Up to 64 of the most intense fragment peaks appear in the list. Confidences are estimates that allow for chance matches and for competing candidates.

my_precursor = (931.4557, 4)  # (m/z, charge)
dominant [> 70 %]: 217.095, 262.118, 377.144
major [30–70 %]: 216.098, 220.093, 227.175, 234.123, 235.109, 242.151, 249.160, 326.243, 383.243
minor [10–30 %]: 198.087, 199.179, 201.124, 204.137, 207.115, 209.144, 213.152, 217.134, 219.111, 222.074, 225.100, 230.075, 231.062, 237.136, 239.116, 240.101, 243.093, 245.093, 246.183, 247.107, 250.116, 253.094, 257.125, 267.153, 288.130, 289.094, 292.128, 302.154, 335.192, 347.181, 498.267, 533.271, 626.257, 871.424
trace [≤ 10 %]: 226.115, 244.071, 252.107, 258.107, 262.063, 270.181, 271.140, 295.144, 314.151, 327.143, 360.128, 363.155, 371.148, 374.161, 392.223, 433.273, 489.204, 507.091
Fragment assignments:
  246.183 y2 +VK
  383.243 y3 +H
  498.267 y4 +D
  871.424 y7 +PFE
  262.118 b2 +FN
  377.144 b3 +D
  245.093 b2-NH3
  234.123 a2
  270.181 internal GLV
  326.243 internal LVL
  533.271 internal QYLQ
  626.257 internal PFEDH
Likeliest peptide: FNDLGEEHFRGLVLVAFSQYLQQC[Carbamidomethyl]PFEDHVK 0.60
Neutral mass: 3721.794 Da

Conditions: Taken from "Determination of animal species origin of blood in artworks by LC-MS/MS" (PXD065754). Enzymatic digestion was performed using trypsin. Recorded on timsTOF HT.